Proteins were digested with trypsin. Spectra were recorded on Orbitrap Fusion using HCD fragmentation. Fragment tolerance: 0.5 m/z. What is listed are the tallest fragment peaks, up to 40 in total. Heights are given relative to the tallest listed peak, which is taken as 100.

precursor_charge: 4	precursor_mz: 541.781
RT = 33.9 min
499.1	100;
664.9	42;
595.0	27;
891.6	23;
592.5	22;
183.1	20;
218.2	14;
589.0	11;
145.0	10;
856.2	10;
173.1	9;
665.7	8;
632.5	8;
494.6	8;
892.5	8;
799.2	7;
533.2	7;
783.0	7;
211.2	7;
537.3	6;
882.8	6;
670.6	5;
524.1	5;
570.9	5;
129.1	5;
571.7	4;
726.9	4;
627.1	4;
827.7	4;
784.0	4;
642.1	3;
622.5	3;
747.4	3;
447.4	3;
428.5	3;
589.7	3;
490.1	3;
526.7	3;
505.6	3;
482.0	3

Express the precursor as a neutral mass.
2163.095 Da, i.e. (m/z − 1.00728) × 4.

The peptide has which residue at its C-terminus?
Lysine, symbol K.

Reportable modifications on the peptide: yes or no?
No, nothing to report.

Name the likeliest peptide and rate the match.
ATPIANGSLGHDIHHPRGDAK (99%)

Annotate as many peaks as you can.
y19³⁺ 664.9, y17³⁺ 595.0, y17²⁺ 891.6, b17³⁺ 592.5, y2 218.2, y17-H2O³⁺ or y17-NH3³⁺ 589.0, a2 145.0, y16²⁺ 856.2, b2 173.1, y18³⁺ 632.5, y15²⁺ 799.2, y12²⁺ 670.6, y1-H2O 129.1, y13²⁺ 726.9, y11²⁺ 642.1

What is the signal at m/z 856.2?
You are looking at y16²⁺ at m/z 856.2, which corresponds to the last 16 residues (NGSLGHDIHHPRGDAK), charge 2+.

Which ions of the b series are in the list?
b2 and b17.

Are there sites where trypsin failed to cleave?
Cleavage did not occur after R17; the total is 1.